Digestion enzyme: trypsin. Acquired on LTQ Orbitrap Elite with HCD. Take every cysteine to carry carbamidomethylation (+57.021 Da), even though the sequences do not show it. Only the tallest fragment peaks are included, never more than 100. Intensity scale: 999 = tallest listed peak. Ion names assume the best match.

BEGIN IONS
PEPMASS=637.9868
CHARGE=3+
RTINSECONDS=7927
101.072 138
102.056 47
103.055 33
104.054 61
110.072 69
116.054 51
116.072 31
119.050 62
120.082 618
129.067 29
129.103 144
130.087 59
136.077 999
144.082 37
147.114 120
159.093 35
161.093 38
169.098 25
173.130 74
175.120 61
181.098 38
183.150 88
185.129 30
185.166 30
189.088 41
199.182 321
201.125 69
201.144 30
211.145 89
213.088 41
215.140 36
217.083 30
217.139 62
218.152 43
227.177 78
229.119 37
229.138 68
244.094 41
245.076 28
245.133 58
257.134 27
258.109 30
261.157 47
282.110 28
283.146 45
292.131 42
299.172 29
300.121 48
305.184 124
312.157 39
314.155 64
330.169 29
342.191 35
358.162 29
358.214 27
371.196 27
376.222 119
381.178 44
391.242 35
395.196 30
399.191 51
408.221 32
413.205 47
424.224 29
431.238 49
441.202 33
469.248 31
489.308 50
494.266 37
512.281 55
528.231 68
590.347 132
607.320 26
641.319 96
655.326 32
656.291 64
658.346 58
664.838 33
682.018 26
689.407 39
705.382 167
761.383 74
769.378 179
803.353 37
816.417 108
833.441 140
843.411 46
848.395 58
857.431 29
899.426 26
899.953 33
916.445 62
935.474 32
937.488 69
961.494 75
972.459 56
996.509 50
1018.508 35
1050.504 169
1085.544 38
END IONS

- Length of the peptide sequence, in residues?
  Residue count: 17.

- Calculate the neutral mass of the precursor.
  In daltons, 1910.939, from (m/z − 1.00728) × 3.

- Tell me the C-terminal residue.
  K (lysine).

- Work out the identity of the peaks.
  * 101.072 = immonium Q
* 102.056 = immonium E
* 120.082 = immonium F
* 129.103 = y(1)-18
* 130.087 = y(1)-17
* 136.077 = immonium Y
* 147.114 = y(1)
* 183.150 = a(2)
* 185.129 = internal-LA
* 189.088 = internal-DT-28
* 201.125 = y(2)-17
* 211.145 = b(2)
* 213.088 = internal-PD
* 215.140 = internal-TL
* 217.083 = internal-DT
* 218.152 = y(2)
* 229.119 = internal-VE
* 244.094 = internal-QD
* 258.109 = internal-EQ
* 282.110 = internal-PDS-18
* 292.131 = internal-YQ
* 300.121 = internal-PDS
* 305.184 = y(3)
* 312.157 = internal-DTL-18
* 330.169 = internal-DTL
* 358.214 = y(4)-18
* 376.222 = y(4)
* 395.196 = b(4)-18
* 399.191 = internal-PDSV
* 408.221 = y(8)-18^2+
* 413.205 = b(4)
* 489.308 = y(5)
* 494.266 = b(5)-18
* 512.281 = b(5)
* 528.231 = internal-PDSVE
* 641.319 = b(6)
* 656.291 = internal-PDSVEQ
* 705.382 = y(7)
* 769.378 = b(7)
* 816.417 = y(8)-17
* 833.441 = y(8)
* 899.426 = b(8)-17
* 916.445 = b(8)
* 996.509 = y(9)

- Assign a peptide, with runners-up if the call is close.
  * IPDSVEQFYQDTLASAK | confident

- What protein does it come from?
  Fumarate reductase (OSM2, Q5AKX2), residues 67 to 83.

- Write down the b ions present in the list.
  b2, b4, b5, b6, b7 and b8.